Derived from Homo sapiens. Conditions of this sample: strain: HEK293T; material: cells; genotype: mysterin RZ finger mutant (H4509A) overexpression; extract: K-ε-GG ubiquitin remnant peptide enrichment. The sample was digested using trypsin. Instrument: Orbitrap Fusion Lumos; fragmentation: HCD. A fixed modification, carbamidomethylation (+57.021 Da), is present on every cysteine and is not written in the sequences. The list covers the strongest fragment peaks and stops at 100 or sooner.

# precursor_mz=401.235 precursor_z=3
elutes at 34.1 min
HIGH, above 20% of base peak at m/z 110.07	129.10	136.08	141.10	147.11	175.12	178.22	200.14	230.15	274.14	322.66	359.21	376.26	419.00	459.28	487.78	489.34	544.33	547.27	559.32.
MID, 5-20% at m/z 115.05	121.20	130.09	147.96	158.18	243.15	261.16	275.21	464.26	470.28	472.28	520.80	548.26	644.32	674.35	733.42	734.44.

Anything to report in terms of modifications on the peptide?
Yes. To report: a diglycine remnant of ubiquitin on K3.

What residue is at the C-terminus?
Lysine, K.

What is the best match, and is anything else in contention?
NLK[GG]NEITKK
Match confidence: 99%

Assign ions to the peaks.
y1-H2O: 129.10
y1-NH3: 130.09
y1: 147.11
a2: 200.14
y2: 275.21
y3: 376.26
b3: 470.28
y7^2: 487.78
y4: 489.34
y8^2: 544.33

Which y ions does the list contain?
y1, y2, y3, y4, y7 and y8.

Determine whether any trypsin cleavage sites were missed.
The enzyme failed to cut after K8, giving a count of 1.

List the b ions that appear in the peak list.
b3.

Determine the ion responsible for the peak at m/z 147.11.
m/z 147.11 = y1; the last residue (K), charge 1+.